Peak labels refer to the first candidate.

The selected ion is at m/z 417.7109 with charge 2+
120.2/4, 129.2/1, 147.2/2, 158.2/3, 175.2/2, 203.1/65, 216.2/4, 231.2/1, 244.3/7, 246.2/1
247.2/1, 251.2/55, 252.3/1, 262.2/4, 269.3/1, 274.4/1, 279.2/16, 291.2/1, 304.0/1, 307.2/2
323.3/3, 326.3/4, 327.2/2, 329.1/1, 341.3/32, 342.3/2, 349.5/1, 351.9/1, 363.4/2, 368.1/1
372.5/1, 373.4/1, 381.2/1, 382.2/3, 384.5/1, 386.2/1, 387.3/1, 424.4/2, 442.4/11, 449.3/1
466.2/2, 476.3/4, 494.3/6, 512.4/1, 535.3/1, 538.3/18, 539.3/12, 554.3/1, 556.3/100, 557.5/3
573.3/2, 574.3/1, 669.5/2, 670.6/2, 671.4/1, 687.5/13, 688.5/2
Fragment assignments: {"y1 +K": 147.2, "y2 +P": 244.3, "y3 +P": 341.3, "y4 +T": 442.4, "y5 +N": 556.3, "y6 +M": 687.5, "b2 +FM": 279.2, "b4 +NT": 494.3, "y3-H2O": 323.3, "y4-H2O": 424.4, "y6-H2O": 669.5, "b4-H2O": 476.3, "a2": 251.2, "a4": 466.2, "y5 isotope": 557.5}
Call: FMNTPPK
How sure: confident
Modifications: none
Calculated monoisotopic mass: 833.4106 Da
Error: -4.0 ppm
Cleavages seen: 6 of 6
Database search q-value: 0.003
Neutral mass: 833.407 Da

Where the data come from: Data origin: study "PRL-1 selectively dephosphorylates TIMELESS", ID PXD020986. Sample species: Drosophila melanogaster. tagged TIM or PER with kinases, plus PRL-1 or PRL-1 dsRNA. The enzyme used for digestion was trypsin. The fragmentation method was CID, and the measurements were made on LTQ Orbitrap Elite. MS2 resolution: low (0.5 m/z tolerance).